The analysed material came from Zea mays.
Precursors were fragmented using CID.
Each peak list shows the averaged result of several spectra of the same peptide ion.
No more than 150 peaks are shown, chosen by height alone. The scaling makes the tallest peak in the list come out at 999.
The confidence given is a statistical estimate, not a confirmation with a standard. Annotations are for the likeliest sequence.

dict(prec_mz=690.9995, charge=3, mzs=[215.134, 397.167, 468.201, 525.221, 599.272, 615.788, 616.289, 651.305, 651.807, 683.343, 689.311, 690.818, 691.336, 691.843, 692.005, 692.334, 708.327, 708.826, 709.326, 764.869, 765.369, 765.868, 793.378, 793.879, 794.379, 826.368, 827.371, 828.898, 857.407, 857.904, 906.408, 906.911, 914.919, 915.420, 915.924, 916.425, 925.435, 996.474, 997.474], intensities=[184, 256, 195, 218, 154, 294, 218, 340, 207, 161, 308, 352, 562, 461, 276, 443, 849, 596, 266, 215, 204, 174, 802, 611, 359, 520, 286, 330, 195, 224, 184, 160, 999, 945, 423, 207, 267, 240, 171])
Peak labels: 914.919 = y(18)++ | 915.420 = y(18)++ M+1 | 708.327 = y(13)++ | 793.378 = y(15)++ | 793.879 = y(15)++ M+1 | 708.826 = y(13)++ M+1 | 826.368 = y(7) | 915.924 = y(18)++ M+2 | 794.379 = y(15)++ M+2 | 651.305 = y(12)++ | 828.898 = y(16)++ | 689.311 = y(6) | 615.788 = y(11)++ | 827.371 = y(7) M+1 | 925.435 = y(8) | 709.326 = y(13)++ M+2 | 397.167 = b(4)-H2O | 996.474 = y(9) | 857.904 = y(17)++ M+1 | 525.221 = b(6)-H2O | 616.289 = y(11)++ M+1 | 764.869 = y(14)++ | 651.807 = y(12)++ M+1 | 916.425 = y(18)++ M+3 | 765.369 = y(14)++ M+1 | 857.407 = y(17)++ | 468.201 = b(5)-H2O | 906.408 = y(18)-NH3++ | 215.134 = a(2) | 765.868 = y(14)++ M+2 | 997.474 = y(9) M+1 | 906.911 = y(18)-NH3++ M+1
Top hit: EIN(deam)GAGINASFAVHQDVDGR
ID confidence: secure, 99%
Formula: C87H135N27O32
Calculated monoisotopic mass: 2069.9766 Da
Residues whose order the peaks leave open: E1-I2, S10-F11, Q15-R20